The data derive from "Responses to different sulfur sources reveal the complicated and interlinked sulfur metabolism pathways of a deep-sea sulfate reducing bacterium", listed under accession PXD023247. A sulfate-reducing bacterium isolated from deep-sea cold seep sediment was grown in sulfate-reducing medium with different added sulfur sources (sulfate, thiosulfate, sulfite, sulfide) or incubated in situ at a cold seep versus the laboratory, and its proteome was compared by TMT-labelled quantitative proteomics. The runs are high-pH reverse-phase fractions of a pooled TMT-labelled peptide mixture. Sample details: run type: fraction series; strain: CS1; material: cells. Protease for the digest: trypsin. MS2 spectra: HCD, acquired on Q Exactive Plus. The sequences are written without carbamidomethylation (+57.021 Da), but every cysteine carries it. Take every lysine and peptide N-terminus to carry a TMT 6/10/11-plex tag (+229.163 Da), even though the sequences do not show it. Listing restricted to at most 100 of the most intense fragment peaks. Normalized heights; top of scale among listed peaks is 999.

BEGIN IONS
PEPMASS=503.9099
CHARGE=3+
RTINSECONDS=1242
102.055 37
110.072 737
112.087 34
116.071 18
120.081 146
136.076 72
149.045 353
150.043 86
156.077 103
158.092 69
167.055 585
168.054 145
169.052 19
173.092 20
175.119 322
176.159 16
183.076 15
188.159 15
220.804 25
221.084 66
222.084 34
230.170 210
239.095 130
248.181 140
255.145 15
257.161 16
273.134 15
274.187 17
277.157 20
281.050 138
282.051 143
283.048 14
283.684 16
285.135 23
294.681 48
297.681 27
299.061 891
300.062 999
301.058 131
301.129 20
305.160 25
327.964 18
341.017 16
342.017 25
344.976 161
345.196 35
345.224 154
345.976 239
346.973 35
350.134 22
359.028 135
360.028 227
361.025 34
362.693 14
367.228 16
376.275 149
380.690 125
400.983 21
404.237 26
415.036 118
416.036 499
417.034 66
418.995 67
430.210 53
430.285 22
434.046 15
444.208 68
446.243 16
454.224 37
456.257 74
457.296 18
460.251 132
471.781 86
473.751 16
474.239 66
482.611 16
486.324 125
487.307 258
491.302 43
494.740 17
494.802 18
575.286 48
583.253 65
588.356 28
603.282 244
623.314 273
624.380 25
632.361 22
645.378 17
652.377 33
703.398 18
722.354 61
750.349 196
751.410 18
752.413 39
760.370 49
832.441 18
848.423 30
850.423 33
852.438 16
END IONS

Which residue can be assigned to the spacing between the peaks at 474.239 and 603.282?
The distance between the peaks is 129.043, which fits the residue mass of glutamate (E), 129.043.

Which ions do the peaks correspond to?
175.119 (y1 +R), 274.187 (y2 +V), 345.224 (y3 +A), 460.251 (y4 +D), 623.314 (y5 +Y), 760.370 (y6 +H), 380.690 (y6²⁺), 454.224 (y7²⁺ +F), 345.196 (b1 +D), 474.239 (b2 +E), 603.282 (b3 +E), 750.349 (b4 +F), 444.208 (b5²⁺ +H), 583.253 (b7²⁺ +YD), 158.092 (y1-NH3), 257.161 (y2-NH3), 446.243 (a2), 575.286 (a3), 722.354 (a4), 350.134 (int. YDA), 102.055 (imm. E), 110.072 (imm. H), 112.087 (imm. R-NH3), 120.081 (imm. F), 136.076 (imm. Y), 230.170 (tag ion)

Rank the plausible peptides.
DEEFHYDAVR (99%)

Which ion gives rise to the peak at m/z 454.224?
The ion y7²⁺ accounts for m/z 454.224: the last 7 residues (FHYDAVR), charge 2+.

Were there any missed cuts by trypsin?
None.

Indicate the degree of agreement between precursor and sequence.
The error is -1.3 ppm relative to the theoretical m/z of 503.9106.